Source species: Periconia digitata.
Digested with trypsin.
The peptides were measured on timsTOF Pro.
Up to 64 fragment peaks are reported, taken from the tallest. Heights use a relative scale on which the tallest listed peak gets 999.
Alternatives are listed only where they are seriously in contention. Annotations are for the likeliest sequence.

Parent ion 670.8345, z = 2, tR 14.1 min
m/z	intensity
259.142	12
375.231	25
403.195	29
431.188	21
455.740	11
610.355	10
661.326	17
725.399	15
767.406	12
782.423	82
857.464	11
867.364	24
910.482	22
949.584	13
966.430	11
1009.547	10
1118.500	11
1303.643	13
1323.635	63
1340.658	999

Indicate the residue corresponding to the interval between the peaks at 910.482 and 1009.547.
That is a gap of 99.065, so it matches valine (V) (residue mass 99.068).

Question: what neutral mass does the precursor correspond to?
1339.654 Da, where the mass equals 2 times (m/z − 1.00728).

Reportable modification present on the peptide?
Yes. What should be reported: cyclisation to pyroglutamate on the N-terminus.

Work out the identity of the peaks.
{"y3 +VTR": 375.231, "y6 +NHV": 725.399, "y7 +G": 782.423, "y8 +Q": 910.482, "y8++": 455.740, "y9 +V": 1009.547, "b4": 431.188, "b8": 867.364, "b9 +V": 966.430, "y2-NH3": 259.142, "a4": 403.195, "precursor": 1340.658}

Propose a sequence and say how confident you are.
[Gln->pyro-Glu]-QGYVQGNHVVTR, very high, 99%

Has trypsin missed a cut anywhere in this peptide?
No missed sites.

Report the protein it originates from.
Uncharacterized protein (PDIGIT_LOCUS14485, A0A9W4UT07), residues 227 to 238.

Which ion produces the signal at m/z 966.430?
m/z 966.430, ion b9, the first 9 residues (QGYVQGNHV), charge 1+.

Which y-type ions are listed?
y3, y6, y7, y8 and y9.